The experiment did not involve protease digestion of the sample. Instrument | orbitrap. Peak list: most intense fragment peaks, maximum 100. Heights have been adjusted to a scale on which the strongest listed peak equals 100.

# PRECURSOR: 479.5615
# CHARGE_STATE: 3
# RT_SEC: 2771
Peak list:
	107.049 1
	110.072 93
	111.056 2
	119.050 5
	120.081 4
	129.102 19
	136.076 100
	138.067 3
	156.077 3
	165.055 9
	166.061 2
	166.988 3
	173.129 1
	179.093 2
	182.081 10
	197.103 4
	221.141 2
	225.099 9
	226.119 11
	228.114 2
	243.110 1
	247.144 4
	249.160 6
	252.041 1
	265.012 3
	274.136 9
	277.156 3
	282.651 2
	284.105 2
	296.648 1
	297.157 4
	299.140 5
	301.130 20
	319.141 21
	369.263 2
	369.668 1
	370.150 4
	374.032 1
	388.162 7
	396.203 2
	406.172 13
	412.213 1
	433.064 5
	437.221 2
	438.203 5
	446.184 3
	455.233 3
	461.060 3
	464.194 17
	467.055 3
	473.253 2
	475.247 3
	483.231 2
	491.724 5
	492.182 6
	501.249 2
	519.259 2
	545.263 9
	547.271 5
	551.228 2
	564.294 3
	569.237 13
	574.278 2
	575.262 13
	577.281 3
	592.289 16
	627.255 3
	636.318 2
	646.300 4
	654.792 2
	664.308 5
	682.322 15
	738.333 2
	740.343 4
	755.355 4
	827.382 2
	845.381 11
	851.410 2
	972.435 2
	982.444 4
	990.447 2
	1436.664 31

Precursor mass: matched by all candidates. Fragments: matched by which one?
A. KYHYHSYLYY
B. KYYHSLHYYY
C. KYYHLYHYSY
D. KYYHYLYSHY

The answer is KYYHYLYSHY, option D.

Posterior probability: 99%
Explained peaks: 110.072 -> imm. H, 136.076 -> imm. Y, 182.081 -> y1, 197.103 -> int(SH-CO), 225.099 -> int(SH), 249.160 -> int(YL-CO), 277.156 -> int(YL), 296.648 -> b4++, 301.130 -> y2-H2O, 319.141 -> y2, 369.668 -> b5-NH3++, 388.162 -> y3-H2O, 406.172 -> y3, 437.221 -> b3-H2O, 438.203 -> b3-NH3, 455.233 -> b3, 464.194 -> int(YYH), 491.724 -> y7++, 501.249 -> int(LYSH), 551.228 -> y4-H2O, 564.294 -> a4, 569.237 -> y4, 574.278 -> b4-H2O, 575.262 -> b4-NH3, 577.281 -> int(YHYL), 592.289 -> b4, 627.255 -> int(YYHY), 654.792 -> y9++, 664.308 -> y5-H2O, 682.322 -> y5, 738.333 -> b5-NH3, 755.355 -> b5, 827.382 -> y6-H2O, 845.381 -> y6, 851.410 -> b6-NH3, 982.444 -> y7, 1436.664 -> p